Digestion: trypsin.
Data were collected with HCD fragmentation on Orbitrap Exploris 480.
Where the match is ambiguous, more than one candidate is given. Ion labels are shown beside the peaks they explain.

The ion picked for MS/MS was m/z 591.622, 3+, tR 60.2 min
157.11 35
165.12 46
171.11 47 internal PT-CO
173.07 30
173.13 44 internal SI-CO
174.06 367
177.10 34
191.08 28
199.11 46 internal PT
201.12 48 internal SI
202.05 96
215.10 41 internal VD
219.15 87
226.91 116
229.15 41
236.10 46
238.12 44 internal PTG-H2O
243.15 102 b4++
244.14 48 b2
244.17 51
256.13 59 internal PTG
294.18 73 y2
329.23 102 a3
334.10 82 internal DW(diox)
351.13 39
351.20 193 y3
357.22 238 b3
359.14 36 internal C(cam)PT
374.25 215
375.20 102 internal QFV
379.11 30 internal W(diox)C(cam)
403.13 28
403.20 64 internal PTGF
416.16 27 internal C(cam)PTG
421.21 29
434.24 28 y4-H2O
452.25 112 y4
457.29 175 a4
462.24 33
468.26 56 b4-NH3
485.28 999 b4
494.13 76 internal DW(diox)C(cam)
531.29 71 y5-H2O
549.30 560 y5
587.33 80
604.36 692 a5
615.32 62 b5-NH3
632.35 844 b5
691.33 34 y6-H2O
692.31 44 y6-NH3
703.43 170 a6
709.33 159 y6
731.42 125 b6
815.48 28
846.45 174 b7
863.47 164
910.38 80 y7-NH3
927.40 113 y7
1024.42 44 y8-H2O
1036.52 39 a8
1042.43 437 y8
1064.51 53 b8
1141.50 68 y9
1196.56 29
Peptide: RSIQFVDW(diox)C(cam)PTGFK
Confidence: highly likely
Modified residues: dioxidation on W8 and carbamidomethylation on C9 | Calculated monoisotopic mass: 1771.8352 Da | Explained intensity: 80% | Cleavages seen: 11 of 13 | Observed mass: 1771.844 Da